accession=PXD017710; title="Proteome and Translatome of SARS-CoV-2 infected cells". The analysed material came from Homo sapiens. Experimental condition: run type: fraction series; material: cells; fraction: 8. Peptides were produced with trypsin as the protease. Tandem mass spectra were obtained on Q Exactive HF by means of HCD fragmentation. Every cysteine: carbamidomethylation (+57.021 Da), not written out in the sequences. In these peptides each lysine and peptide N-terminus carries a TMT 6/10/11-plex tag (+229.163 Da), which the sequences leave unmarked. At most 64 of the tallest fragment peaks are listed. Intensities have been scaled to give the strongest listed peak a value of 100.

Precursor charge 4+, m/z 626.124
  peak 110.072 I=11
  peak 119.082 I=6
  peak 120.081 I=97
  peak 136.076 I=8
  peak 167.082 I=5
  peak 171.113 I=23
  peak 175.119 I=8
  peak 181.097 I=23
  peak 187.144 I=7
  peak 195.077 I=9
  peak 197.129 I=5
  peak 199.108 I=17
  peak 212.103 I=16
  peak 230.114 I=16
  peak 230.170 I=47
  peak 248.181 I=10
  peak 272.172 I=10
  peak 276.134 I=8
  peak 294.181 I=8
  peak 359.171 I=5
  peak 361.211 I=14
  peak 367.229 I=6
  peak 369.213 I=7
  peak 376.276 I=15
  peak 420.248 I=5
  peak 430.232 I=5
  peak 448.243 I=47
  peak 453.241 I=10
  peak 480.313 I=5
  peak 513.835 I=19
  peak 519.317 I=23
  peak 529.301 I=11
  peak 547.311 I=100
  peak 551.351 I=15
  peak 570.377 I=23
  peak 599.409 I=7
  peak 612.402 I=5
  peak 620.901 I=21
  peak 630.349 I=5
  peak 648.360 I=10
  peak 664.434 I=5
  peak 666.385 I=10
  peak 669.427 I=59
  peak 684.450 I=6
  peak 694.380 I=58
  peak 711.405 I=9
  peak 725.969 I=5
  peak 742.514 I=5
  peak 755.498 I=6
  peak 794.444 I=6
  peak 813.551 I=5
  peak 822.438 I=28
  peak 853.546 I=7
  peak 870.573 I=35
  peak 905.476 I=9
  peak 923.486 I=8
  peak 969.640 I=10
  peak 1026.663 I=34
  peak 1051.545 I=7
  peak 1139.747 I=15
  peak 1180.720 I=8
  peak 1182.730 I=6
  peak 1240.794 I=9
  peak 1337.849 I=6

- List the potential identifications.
  MSVFQTQLPTLGVGALKPR
How sure: very high, 99%

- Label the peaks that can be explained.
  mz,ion
547.311,b3
120.081,imm. F
669.427,y11++
694.380,b4
230.170,intact tag
448.243,b2
870.573,y6
1026.663,y8
822.438,b5
570.377,y9++
181.097,int(PT-H2O)
519.317,a3
171.113,int(LG)
620.901,y10++
513.835,y8++
199.108,int(PT)
230.114,int(QT)
212.103,int(QT-H2O)
1139.747,y9
361.211,b1
529.301,b3-H2O
272.172,y2
666.385,a4
969.640,y7
905.476,b6-H2O
1240.794,y10
175.119,y1
276.134,int(FQ)
923.486,b6
1051.545,b7
599.409,int(GALK)
369.213,int(PTLG)
853.546,y6-NH3
794.444,a5
1337.849,y11
742.514,y4
725.969,y12++
420.248,a2
430.232,b2-H2O
813.551,y5
612.402,y3-NH3

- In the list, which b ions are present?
  b1, b2, b3, b4, b5, b6 and b7.